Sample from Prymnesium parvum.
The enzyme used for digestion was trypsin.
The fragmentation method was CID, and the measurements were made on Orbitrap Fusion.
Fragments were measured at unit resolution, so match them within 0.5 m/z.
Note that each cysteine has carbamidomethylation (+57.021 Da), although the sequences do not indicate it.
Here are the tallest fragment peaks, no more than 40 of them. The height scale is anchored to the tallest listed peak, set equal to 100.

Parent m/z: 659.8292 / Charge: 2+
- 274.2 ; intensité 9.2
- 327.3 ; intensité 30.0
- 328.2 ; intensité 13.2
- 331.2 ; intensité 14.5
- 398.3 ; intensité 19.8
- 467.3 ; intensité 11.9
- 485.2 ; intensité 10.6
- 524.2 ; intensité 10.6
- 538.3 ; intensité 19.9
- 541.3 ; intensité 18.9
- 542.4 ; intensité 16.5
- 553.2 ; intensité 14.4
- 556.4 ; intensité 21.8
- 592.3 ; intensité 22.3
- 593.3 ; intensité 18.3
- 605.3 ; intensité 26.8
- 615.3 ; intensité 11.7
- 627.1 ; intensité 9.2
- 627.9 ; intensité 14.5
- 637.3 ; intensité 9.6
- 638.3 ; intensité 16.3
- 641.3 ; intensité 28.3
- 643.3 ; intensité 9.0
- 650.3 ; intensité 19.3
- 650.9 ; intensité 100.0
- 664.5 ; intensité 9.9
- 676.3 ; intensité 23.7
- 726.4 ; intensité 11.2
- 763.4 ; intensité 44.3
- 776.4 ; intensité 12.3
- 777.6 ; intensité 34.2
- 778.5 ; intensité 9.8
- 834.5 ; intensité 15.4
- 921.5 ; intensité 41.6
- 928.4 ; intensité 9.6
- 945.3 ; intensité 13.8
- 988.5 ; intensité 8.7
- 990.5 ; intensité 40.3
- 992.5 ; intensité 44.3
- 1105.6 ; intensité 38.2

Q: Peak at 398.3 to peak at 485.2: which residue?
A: The spacing of 86.9 matches serine (S), whose residue mass is 87.0.

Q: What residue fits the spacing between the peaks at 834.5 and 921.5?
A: The step is 87.0; serine (S) has residue mass 87.0 and matches it.

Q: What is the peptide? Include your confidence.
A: NVLASASADESVR - confident

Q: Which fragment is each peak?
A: 274.2 (y2), 327.3 (b3), 398.3 (b4), 467.3 (b5-H2O), 485.2 (b5), 538.3 (b6-H2O), 553.2 (y11(2+)), 556.4 (b6), 605.3 (y5), 643.3 (b7), 650.9 (p-H2O(2+)), 676.3 (y6), 763.4 (y7), 834.5 (y8), 921.5 (y9), 992.5 (y10), 1105.6 (y11)

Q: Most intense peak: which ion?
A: Ion: p-H2O(2+). m/z: 650.9. Corresponds to the whole peptide after loss of water.

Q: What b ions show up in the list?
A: b3, b4, b5, b6 and b7.

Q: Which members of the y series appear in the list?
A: y2, y5, y6, y7, y8, y9, y10 and y11.